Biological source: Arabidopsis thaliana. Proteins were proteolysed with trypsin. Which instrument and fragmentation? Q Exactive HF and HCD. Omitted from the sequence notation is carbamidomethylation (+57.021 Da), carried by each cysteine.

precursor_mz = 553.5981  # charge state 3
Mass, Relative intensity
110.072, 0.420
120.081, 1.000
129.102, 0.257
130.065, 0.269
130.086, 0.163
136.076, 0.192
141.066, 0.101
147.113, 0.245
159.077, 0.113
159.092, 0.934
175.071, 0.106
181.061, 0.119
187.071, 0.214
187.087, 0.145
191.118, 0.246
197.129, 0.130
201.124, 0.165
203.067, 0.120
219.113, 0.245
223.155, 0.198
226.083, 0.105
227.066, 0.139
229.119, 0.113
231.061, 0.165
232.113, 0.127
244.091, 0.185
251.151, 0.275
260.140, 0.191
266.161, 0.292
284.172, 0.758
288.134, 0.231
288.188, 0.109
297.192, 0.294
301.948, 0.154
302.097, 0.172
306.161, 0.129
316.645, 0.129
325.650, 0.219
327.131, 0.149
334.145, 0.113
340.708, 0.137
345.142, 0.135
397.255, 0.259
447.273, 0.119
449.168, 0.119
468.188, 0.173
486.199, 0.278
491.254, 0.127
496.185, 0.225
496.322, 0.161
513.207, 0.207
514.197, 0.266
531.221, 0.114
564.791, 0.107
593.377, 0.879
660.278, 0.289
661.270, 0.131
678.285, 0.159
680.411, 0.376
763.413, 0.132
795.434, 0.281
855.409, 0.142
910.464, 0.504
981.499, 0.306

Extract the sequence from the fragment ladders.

Since the precursor at m/z 553.5981 has charge 3+, its neutral mass is 1657.772 Da.

y ions: C-terminus first, starting mass water plus a proton (19.018):
y1 147.113: +128.095 = K
y2 284.172: +137.059 = H
y3 397.255: +113.083 = L/I
y4 496.322: +99.067 = V
y5 593.377: +97.055 = P
y6 680.411: +87.034 = S
y7 795.434: +115.023 = D
y8 910.464: +115.030 = D
y9 981.499: +71.035 = A
Beyond the last y ion, up to the whole peptide (MH+): 677.28 = residues left unassigned

b series, read from the N-terminus, starting from a proton (1.007):
b2 244.091: +243.084 = a gap that could be D + Q, or E + N, or G + W
b3 345.142: +101.051 = T
b4 531.221: +186.079 = W
b5 678.285: +147.064 = F

Sequence with mass gaps: <243.084>TWFADDSPVLHK. Each L may be isoleucine.

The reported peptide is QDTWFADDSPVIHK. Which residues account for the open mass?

The gap of 243.084 is QD, calculated 243.086.
Whole peptide: calculated 1657.774 Da, measured 1657.772.

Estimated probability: 99%
Marked peaks:
- immonium H, 110.07
- immonium F, 120.08
- y1-18, 129.10
- y1-17, 130.09
- y1, 147.11
- internal AD-28, 159.08
- immonium W, 159.09
- internal DS-28, 175.07
- internal AD, 187.07
- internal FA-28, 191.12
- internal PV, 197.13
- internal DS, 203.07
- internal FA, 219.11
- internal IH-28, 223.16
- b2-18, 226.08
- b2-17, 227.07
- internal DD, 231.06
- b2, 244.09
- internal IH, 251.15
- internal TW-28, 260.14
- y2-18, 266.16
- y2, 284.17
- internal TW, 288.13
- y5^2, 297.19
- internal ADD, 302.10
- b3-18, 327.13
- y6^2, 340.71
- b3, 345.14
- y3, 397.26
- internal PVIH, 447.27
- internal FADD, 449.17
- y9^2, 491.25
- y4, 496.32
- b4-18, 513.21
- b4-17, 514.20
- b4, 531.22
- y10^2, 564.79
- y5, 593.38
- b5-18, 660.28
- b5, 678.29
- y6, 680.41
- y7, 795.43
- y8, 910.46
- y9, 981.50